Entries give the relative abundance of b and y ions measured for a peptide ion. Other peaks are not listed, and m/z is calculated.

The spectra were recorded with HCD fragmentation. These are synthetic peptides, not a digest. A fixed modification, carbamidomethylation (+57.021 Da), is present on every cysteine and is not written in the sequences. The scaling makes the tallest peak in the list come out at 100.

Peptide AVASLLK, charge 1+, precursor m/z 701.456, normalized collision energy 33
147.113:44 <y1>
171.113:53 <b2>
242.150:54 <b3>
260.197:99 <y2>
329.182:100 <b4>
373.281:45 <y3>
442.266:72 <b5>
460.313:65 <y4>
531.350:60 <y5>
555.350:15 <b6>

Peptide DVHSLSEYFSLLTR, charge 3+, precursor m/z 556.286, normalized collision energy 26
251.671:4 <y4^2+>
276.167:13 <y2>
295.187:5 <y5^2+>
368.721:11 <y6^2+>
389.251:46 <y3>
466.211:10 <b8^2+>
502.335:35 <y4>
552.278:8 <b5>
583.262:4 <b10^2+>
589.367:100 <y5>
736.435:39 <y6>
768.352:37 <b7>
899.499:8 <y7>
931.416:57 <b8>
1078.484:6 <b9>
1165.516:4 <b10>

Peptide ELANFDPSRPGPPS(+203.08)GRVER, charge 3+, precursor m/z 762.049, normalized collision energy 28
175.119:10 <y1>
243.134:11 <b2>
314.171:1 <b3>
428.214:3 <b4>
575.282:3 <b5>
627.826:8 <y10^2+>
690.309:18 <b6>
797.918:100 <y13^2+>
855.432:10 <y14^2+>
928.966:5 <y15^2+>
985.988:12 <y16^2+>
1021.506:16 <y17^2+>
1055.514:9 <b18^2+>

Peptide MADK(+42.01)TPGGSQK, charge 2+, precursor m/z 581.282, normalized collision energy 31
147.113:4 <y1>
203.085:14 <b2>
275.171:2 <y2>
318.112:6 <b3>
362.203:3 <y3>
419.225:3 <y4>
422.730:3 <y8^2+>
476.246:6 <y5>
480.243:3 <y9^2+>
488.217:6 <b4>
515.762:4 <y10^2+>
573.299:100 <y6>
589.265:6 <b5>
674.347:38 <y7>
844.452:12 <y8>
959.479:29 <y9>
1030.516:13 <y10>

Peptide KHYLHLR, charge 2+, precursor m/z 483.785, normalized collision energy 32
175.119:12 <y1>
266.161:11 <b2>
288.203:4 <y2>
351.208:3 <y5^2+>
419.738:94 <y6^2+>
425.262:11 <y3>
429.224:3 <b3>
538.346:35 <y4>
701.409:100 <y5>
838.468:32 <y6>

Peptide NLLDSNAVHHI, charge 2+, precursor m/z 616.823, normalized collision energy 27
228.134:66 <b2>
269.161:9 <y2>
341.218:36 <b3>
389.204:3 <y7^2+>
406.220:21 <y3>
446.717:4 <y8^2+>
456.245:8 <b4>
503.259:36 <y9^2+>
505.288:9 <y4>
543.277:2 <b5>
551.275:7 <b10^2+>
559.801:14 <y10^2+>
576.325:8 <y5>
690.368:9 <y6>
728.357:4 <b7>
777.400:31 <y7>
827.426:2 <b8>
892.427:97 <y8>
964.485:3 <b9>
1005.511:100 <y9>

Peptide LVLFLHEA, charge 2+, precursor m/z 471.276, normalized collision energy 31
213.160:66 <b2>
326.244:4 <b3>
356.156:100 <y3>
469.241:34 <y4>
616.309:33 <y5>
729.393:69 <y6>
828.461:10 <y7>

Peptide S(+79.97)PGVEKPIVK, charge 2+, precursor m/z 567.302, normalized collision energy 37
147.113:62 <y1>
246.181:48 <y2>
265.058:12 <b2>
322.080:8 <b3>
359.265:4 <y3>
406.766:7 <y7^2+>
421.148:1 <b4>
435.276:12 <y8^2+>
456.318:100 <y4>
483.803:43 <y9^2+>
584.413:31 <y5>
713.456:41 <y6>
812.524:59 <y7>
869.545:34 <y8>
888.423:1 <b8>
966.598:3 <y9>

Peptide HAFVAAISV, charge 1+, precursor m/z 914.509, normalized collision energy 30
209.103:54 <b2>
356.172:45 <b3>
455.240:54 <b4>
526.277:48 <b5>
597.314:100 <b6>
710.398:45 <b7>
797.430:22 <b8>

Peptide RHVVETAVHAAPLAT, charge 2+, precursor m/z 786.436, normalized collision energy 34
191.103:3 <y2>
304.187:2 <y3>
393.236:2 <b3>
397.219:9 <b7^2+>
401.239:29 <y4>
446.754:5 <b8^2+>
472.277:5 <y5>
515.283:100 <b9^2+>
550.802:67 <b10^2+>
586.320:59 <b11^2+>
621.347:6 <b5>
634.847:10 <b12^2+>
680.373:3 <y7>
691.389:9 <b13^2+>
722.394:2 <b6>
726.907:3 <b14^2+>
793.432:18 <b7>
892.500:80 <b8>
1029.559:14 <b9>
1100.596:17 <b10>
1171.633:32 <b11>

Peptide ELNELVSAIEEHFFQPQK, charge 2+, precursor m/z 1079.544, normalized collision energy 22
372.224:100 <y3>
1189.564:33 <y9>
1460.717:67 <y12>
1786.865:33 <b15>

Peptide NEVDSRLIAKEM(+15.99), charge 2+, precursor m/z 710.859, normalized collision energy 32
166.053:80 <y1>
244.093:95 <b2>
295.096:35 <y2>
343.161:24 <b3>
423.191:46 <y3>
458.188:8 <b4>
482.268:49 <y8^2+>
494.228:52 <y4>
539.782:6 <y9^2+>
563.814:4 <b10^2+>
589.316:32 <y10^2+>
607.312:7 <y5>
628.336:100 <b11^2+>
653.837:13 <y11^2+>
701.321:18 <b6>
720.396:4 <y6>
814.405:25 <b7>
927.489:81 <b8>
963.529:24 <y8>
998.527:85 <b9>
1078.556:38 <y9>
1126.621:77 <b10>
1177.625:19 <y10>
1255.664:10 <b11>